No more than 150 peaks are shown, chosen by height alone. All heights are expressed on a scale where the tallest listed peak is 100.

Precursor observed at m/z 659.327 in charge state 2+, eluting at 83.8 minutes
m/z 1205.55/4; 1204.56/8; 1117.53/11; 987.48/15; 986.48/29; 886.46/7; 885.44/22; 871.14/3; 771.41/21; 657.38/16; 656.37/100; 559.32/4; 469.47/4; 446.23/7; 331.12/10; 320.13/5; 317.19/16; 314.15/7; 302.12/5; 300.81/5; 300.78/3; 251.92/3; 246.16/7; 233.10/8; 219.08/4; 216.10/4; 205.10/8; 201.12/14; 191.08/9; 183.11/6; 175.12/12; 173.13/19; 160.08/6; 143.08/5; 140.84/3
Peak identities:
m/z 175.12: y1
m/z 246.16: y2
m/z 317.19: y3
m/z 446.23: y4
m/z 559.32: y5
m/z 656.37: y6
m/z 771.41: y7
m/z 885.44: y8
m/z 986.48: y9
m/z 1117.53: y10
m/z 1204.56: y11
m/z 201.12: b2
m/z 183.11: b2-18
m/z 314.15: b3-18
m/z 173.13: a2
m/z 143.08: internal AA
m/z 191.08: internal SM-28
m/z 205.10: internal MT-28
m/z 216.10: internal TN
m/z 219.08: internal SM
m/z 233.10: internal MT
m/z 302.12: internal SMT-18
m/z 320.13: internal SMT
m/z 331.12: internal TND
m/z 657.38: y6 M+1
m/z 987.48: y9 M+1
m/z 1205.55: y11 M+1
Leading candidate: LSMTNDPLEAAR
Assignment confidence: 99%
Runners-up: none found
PTMs: none
Calculated monoisotopic mass: 1316.6395 Da
Matched intensity: 91%
Backbone bonds with an ion: 11 of 11
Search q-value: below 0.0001
Protein's organism: Rattus norvegicus
Neutral mass: 1316.639 Da
Residues whose order the peaks leave open: none

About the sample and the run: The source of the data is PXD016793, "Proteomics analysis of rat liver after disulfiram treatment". Sample organism: Rattus norvegicus. Conditions of this sample: strain: Sprague-Dawley; material: liver; treatment: disulfiram; dose: 100 mg/kg body weight; medium: standard diet; time: 12 weeks. Proteolytic enzyme: trypsin. Mass spectrometer: Q Exactive. Fragmentation method: HCD.